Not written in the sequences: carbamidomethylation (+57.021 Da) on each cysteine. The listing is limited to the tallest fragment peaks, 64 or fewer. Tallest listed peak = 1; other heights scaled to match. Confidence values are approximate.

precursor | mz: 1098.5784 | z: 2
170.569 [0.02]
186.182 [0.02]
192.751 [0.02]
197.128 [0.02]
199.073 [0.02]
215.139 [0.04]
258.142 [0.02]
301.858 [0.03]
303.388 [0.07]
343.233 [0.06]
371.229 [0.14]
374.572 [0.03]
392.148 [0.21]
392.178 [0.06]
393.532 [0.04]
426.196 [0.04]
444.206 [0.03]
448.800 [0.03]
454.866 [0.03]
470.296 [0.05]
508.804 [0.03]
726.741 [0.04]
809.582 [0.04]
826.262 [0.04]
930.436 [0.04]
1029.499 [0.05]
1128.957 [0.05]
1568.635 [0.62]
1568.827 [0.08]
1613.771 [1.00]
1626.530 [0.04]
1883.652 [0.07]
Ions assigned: 930.436 -> y8+, 1029.499 -> y9+, 1613.771 -> y15+, 215.139 -> b2+, 371.229 -> b4+, 197.128 -> b2-H2O+, 343.233 -> a4+, 258.142 -> int TGV
Interpretation: ITGVIVPGTSEIVSASEAFYR 90%
Elemental formula: C99H158N24O32
Monoisotopic mass: 2195.1474 Da
Precursor mass error: -2.3 ppm
Cleavages seen: 5 of 20
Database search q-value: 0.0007
Order not shown by the fragments: I1-T2, G3-V4, I5-V6, P7-I12, S14-R21

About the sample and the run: Sample species: Schistosoma mansoni. Sample conditions: material: esophageal fragment of adult worm; time: adult, 45 days after mouse infection. The proteins had been digested by trypsin. Tandem mass spectra were obtained on Q Exactive HF.